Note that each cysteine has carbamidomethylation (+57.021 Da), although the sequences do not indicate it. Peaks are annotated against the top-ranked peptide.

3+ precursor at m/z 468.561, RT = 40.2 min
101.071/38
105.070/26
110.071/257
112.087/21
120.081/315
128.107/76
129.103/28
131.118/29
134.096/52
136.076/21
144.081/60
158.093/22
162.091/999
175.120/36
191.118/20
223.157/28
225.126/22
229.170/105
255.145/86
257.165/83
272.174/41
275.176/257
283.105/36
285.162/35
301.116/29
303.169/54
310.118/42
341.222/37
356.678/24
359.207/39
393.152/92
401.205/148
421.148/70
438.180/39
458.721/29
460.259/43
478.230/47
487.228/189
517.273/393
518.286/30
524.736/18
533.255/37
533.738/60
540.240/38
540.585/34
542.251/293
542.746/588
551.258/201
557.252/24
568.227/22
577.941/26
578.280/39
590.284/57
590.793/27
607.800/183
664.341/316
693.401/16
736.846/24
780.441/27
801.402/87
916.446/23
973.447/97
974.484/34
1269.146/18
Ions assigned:
| m/z | ion |
|---|---|
| 101.071 | Q immonium |
| 110.071 | H immonium |
| 112.087 | R-17 immonium |
| 120.081 | F immonium |
| 158.093 | y1-17 |
| 162.091 | a1 |
| 175.120 | y1 |
| 255.145 | y2-17 |
| 272.174 | y2 |
| 275.176 | a2 |
| 285.162 | b2-18 |
| 301.116 | internal QGD |
| 303.169 | b2 |
| 310.118 | internal GDH |
| 359.207 | y3 |
| 401.205 | y7^2 |
| 458.721 | y8^2 |
| 460.259 | y4 |
| 478.230 | y9-18^2 |
| 487.228 | y9^2 |
| 517.273 | y5 |
| 542.251 | y10-18^2 |
| 542.746 | y10-17^2 |
| 551.258 | y10^2 |
| 607.800 | y11^2 |
| 664.341 | y6 |
| 801.402 | y7 |
| 973.447 | y9 |
First choice: [+42.0106]-FLQGDHFGTSPR
Posterior probability: 99%
Modifications: acetylation on the N-terminus
Elemental formula: C63H90N18O19
Monoisotopic mass: 1402.6630 Da
Bond coverage: 11 of 11
From protein: Thyroglobulin (TG, P01266)
Residues: 1424-1435
Measured neutral mass: 1402.661 Da
Order not shown by the fragments: none

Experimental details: Species sampled: Homo sapiens. Protease: trypsin. Acquired with HCD fragmentation.